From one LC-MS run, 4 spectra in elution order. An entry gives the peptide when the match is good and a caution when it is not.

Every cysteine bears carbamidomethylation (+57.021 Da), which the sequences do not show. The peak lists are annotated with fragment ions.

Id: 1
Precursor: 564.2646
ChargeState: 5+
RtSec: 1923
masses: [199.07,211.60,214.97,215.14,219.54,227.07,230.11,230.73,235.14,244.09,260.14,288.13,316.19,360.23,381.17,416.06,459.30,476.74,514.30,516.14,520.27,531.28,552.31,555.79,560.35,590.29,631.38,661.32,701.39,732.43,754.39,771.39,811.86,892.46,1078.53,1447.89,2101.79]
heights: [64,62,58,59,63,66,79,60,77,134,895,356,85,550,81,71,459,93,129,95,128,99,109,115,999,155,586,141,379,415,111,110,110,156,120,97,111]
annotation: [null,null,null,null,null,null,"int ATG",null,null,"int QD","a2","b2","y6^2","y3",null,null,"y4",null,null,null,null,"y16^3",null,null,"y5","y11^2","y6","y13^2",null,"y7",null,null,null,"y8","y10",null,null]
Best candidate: TWQDCEYKDAAKAATGECTATVGKR (90%)
Formula: C117H185N35O42S2
Bond coverage: 11 of 24

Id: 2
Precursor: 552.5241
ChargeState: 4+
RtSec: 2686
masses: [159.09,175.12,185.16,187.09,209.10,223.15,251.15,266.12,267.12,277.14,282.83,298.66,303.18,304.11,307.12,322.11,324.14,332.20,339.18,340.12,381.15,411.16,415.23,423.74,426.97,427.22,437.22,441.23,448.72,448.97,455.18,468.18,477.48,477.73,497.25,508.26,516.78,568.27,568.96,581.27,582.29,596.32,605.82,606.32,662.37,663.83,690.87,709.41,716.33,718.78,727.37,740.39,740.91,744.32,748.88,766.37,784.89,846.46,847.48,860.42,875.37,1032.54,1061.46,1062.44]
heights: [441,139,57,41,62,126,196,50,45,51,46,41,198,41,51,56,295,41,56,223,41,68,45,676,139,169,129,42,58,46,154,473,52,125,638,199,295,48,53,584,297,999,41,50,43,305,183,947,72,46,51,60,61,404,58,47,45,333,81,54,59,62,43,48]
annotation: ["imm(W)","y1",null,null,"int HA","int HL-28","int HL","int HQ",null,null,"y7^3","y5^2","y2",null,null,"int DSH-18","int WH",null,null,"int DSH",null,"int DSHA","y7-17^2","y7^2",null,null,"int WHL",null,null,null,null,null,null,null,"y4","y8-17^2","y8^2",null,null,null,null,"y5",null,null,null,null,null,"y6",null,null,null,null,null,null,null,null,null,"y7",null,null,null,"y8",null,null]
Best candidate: GARDSHAGLYM[Oxidation]WHLVGHQR (75%) or GARDSH[Oxidation]AGLYMWHLVGHQR (15%)
These differ only in where the modification sits.

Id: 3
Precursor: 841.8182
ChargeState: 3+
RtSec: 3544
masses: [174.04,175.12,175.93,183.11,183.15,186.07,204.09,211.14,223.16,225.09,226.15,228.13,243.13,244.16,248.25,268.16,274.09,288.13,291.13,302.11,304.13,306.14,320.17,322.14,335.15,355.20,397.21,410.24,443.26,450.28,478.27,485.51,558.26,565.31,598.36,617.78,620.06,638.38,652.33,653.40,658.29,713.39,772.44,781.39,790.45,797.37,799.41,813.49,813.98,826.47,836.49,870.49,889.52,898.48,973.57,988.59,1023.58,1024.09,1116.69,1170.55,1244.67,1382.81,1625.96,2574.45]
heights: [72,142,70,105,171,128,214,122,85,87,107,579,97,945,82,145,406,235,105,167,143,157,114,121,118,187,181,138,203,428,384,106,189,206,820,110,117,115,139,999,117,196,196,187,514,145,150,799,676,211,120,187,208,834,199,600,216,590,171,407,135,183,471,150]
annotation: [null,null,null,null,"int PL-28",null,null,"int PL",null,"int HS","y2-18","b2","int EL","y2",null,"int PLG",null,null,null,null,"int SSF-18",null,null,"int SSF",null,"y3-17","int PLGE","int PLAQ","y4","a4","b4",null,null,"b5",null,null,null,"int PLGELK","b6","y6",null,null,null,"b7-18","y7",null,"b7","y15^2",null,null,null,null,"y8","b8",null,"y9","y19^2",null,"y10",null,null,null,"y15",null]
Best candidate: INLHSSFVPLGELKVVHPLAQPK (99%)
Formula: C118H191N31O30
Bond coverage: 13 of 22

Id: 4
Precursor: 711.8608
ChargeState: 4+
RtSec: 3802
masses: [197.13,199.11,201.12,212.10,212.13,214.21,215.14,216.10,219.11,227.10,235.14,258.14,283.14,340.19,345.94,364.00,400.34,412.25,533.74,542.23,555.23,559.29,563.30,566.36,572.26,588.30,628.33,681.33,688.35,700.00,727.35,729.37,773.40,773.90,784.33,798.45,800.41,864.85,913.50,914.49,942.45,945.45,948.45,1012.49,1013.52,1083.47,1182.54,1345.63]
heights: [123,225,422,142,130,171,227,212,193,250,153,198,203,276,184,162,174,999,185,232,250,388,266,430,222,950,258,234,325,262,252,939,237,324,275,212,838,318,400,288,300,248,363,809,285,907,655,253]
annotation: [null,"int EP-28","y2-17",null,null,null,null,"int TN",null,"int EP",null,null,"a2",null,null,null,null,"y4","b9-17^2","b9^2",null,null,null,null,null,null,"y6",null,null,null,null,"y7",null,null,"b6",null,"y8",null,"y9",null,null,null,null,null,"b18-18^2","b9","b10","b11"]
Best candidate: FYDRSDIDAVYVTTNGIIATSEPPAK via the M+1 peak (85%)
Formula: C127H195N31O43
Bond coverage: 9 of 25

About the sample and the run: organism=Homo sapiens. The sample: material: urine; method: MStern blot, Q Exactive, 75 min gradient, DDA. The peptides result from digestion with trypsin. Fragmentation used: HCD.